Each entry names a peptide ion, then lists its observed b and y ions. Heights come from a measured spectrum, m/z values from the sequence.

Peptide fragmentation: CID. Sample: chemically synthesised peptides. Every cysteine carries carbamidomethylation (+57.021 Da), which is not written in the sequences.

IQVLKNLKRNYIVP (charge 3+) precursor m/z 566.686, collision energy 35
```text
    1116.652  1 (y9)
    1002.609  1 (y8)
    937.619  1 (b8)
    889.525  1 (y7)
    809.524  1 (b7)
    792.983  20 (y13++)
    791.993  100 (b13++)
    761.430  1 (y6)
    742.459  13 (b12++)
    728.954  7 (y12++)
    696.440  1 (b6)
    685.917  1 (b11++)
    679.419  2 (y11++)
    622.877  1 (y10++)
    605.329  1 (y5)
    604.385  1 (b10++)
    582.397  1 (b5)
    558.830  1 (y9++)
    547.364  1 (b9++)
    469.313  1 (b8++)
    454.302  1 (b4)
    445.266  1 (y7++)
    405.266  1 (b7++)
    381.219  1 (y6++)
    341.218  1 (b3)
    328.223  1 (y3)
    291.702  1 (b5++)
    242.150  2 (b2)
    215.139  1 (y2)
```

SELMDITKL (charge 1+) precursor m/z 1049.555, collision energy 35
```text
    962.523  3 (y8)
    918.460  36 (b8)
    833.480  72 (y7)
    790.365  100 (b7)
    720.396  25 (y6)
    689.317  86 (b6)
    589.356  31 (y5)
    576.233  84 (b5)
    474.329  26 (y4)
    461.206  23 (b4)
    361.245  22 (y3)
    330.166  35 (b3)
```

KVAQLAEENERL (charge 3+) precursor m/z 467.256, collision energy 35
```text
    983.516  1 (b9)
    973.495  1 (y8)
    869.473  4 (b8)
    860.411  6 (y7)
    789.374  61 (y6)
    740.430  21 (b7)
    660.331  51 (y5)
    634.833  73 (b11++)
    611.388  57 (b6)
    586.799  6 (y10++)
    556.783  14 (b10++)
    551.280  5 (y9++)
    540.350  81 (b5)
    531.289  67 (y4)
    492.261  10 (b9++)
    487.251  9 (y8++)
    435.240  54 (b8++)
    430.709  23 (y7++)
    427.266  37 (b4)
    417.246  24 (y3)
    395.190  37 (y6++)
    370.719  42 (b7++)
    330.669  15 (y5++)
    306.197  100 (b6++)
    299.208  8 (b3)
    288.203  14 (y2)
    270.679  17 (b5++)
    266.148  7 (y4++)
    228.171  4 (b2)
    214.137  1 (b4++)
    132.102  1 (y1)
```

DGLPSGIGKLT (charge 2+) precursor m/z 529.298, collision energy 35
```text
    942.562  1 (y10)
    938.531  28 (b10)
    885.540  1 (y9)
    825.446  25 (b9)
    772.456  100 (y8)
    697.352  2 (b8)
    675.404  5 (y7)
    640.330  23 (b7)
    588.372  10 (y6)
    527.246  1 (b6)
    470.225  20 (b5)
    469.769  50 (b10++)
    443.274  10 (y9++)
    418.266  29 (y4)
    413.227  5 (b9++)
    386.732  67 (y8++)
    383.193  2 (b4)
    361.245  3 (y3)
    338.205  1 (y7++)
    286.140  16 (b3)
    233.150  6 (y2)
    173.056  1 (b2)
```

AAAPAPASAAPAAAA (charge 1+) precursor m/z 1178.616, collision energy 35
```text
    1107.579  1 (y14)
    1089.569  100 (b14)
    1036.542  41 (y13)
    1018.532  67 (b13)
    965.505  79 (y12)
    947.495  25 (b12)
    876.457  14 (b11)
    868.452  2 (y11)
    797.415  48 (y10)
    779.405  88 (b10)
    708.367  39 (b9)
    700.362  1 (y9)
    637.330  18 (b8)
    629.325  4 (y8)
    550.298  4 (b7)
    542.293  1 (y7)
    479.261  2 (b6)
    471.256  5 (y6)
    400.219  5 (y5)
    382.208  2 (b5)
```

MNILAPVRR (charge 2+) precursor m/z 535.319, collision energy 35
```text
    938.589  2 (y8)
    895.518  37 (b8)
    824.547  6 (y7)
    739.417  1 (b7)
    711.462  27 (y6)
    640.349  1 (b6)
    598.378  34 (y5)
    543.296  3 (b5)
    527.341  100 (y4)
    472.259  8 (b4)
    469.798  12 (y8++)
    448.263  1 (b8++)
    430.288  11 (y3)
    412.777  23 (y7++)
    359.175  54 (b3)
    356.235  15 (y6++)
    331.220  6 (y2)
    299.693  8 (y5++)
    264.174  6 (y4++)
    246.091  56 (b2)
    175.119  25 (y1)
```

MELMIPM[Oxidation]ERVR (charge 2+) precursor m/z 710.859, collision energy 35
```text
    1246.599  13 (b10)
    1160.628  3 (y9)
    1147.531  3 (b9)
    1047.544  2 (y8)
    991.430  14 (b8)
    916.503  5 (y7)
    862.387  2 (b7)
    803.419  19 (y6)
    715.352  1 (b6)
    706.366  1 (y5)
    645.339  3 (y10++)
    623.803  11 (b10++)
    618.299  12 (b5)
    580.818  100 (y9++)
    574.269  6 (b9++)
    559.331  6 (y4)
    524.276  5 (y8++)
    505.215  19 (b4)
    458.755  3 (y7++)
    430.288  28 (y3)
    402.213  7 (y6++)
    374.174  25 (b3)
    274.187  6 (y2)
    261.090  7 (b2)
```

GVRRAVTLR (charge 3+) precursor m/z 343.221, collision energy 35
```text
    639.405  1 (b6)
    559.356  17 (y5)
    540.336  1 (b5)
    488.319  21 (y4)
    485.817  1 (y8++)
    469.299  1 (b4)
    436.283  33 (y7++)
    427.272  100 (b8++)
    389.251  72 (y3)
    370.730  32 (b7++)
    358.232  11 (y6++)
    320.206  4 (b6++)
    313.198  6 (b3)
    288.203  15 (y2)
    280.182  1 (y5++)
    270.672  14 (b5++)
    244.663  1 (y4++)
    235.153  37 (b4++)
    195.129  3 (y3++)
    175.119  30 (y1)
    157.103  6 (b3++)
    157.097  6 (b2)
    144.605  1 (y2++)
```

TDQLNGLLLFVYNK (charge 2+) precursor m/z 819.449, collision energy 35
```text
    1536.842  1 (y13)
    1491.784  6 (b13)
    1421.815  2 (y12)
    1377.741  13 (b12)
    1293.757  17 (y11)
    1214.678  46 (b11)
    1180.672  61 (y10)
    1115.609  32 (b10)
    1066.630  51 (y9)
    1009.608  14 (y8)
    968.541  39 (b9)
    896.524  65 (y7)
    855.457  22 (b8)
    783.440  69 (y6)
    742.373  17 (b7)
    711.411  23 (y12++)
    670.356  100 (y5)
    647.382  1 (y11++)
    629.289  3 (b6)
    590.840  1 (y10++)
    572.267  11 (b5)
    523.287  56 (y4)
    505.308  1 (y8++)
    458.225  11 (b4)
    424.219  54 (y3)
    345.140  11 (b3)
    261.156  8 (y2)
```